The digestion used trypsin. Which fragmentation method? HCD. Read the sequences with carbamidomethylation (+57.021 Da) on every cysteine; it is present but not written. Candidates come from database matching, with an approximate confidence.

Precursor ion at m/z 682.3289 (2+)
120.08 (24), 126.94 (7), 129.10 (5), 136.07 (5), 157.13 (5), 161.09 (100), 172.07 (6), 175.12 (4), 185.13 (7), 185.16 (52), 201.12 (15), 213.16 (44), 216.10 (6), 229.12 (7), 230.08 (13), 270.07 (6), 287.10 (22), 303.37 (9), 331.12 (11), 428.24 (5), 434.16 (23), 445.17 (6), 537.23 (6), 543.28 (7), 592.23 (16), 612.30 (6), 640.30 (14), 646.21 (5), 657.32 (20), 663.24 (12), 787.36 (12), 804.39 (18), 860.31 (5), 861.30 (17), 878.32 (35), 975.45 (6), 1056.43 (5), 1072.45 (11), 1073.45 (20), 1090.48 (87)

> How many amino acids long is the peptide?
Residue count: 13.

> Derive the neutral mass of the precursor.
The expression (m/z − 1.00728) × 2 evaluates to 1362.643 Da.

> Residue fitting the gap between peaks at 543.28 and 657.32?
Taking the difference yields 114.04, in agreement with asparagine (N), residue mass 114.04.

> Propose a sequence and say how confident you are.
1. LVSQDNFGNDIAA [99%]

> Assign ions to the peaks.
161.09 [y2], 1090.48 [b10], 185.16 [a2], 213.16 [b2], 120.08 [F immonium], 434.16 [internal-DNFG], 287.10 [internal-GND], 657.32 [b6], 1073.45 [b10-NH3], 804.39 [b7], 201.12 [internal-DI-CO], 640.30 [b6-NH3], 230.08 [internal-DN], 787.36 [b7-NH3], 331.12 [internal-SQD], 185.13 [internal-IA], 543.28 [b5], 229.12 [internal-DI], 445.17 [internal-SQDN], 975.45 [b9], 172.07 [internal-GN], 216.10 [internal-SQ], 157.13 [internal-IA-CO], 428.24 [b4]

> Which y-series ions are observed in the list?
y2.

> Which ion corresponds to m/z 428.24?
The ion b4 accounts for m/z 428.24: the first 4 residues (LVSQ), charge 1+.

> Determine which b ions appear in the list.
b2, b4, b5, b6, b7, b9 and b10.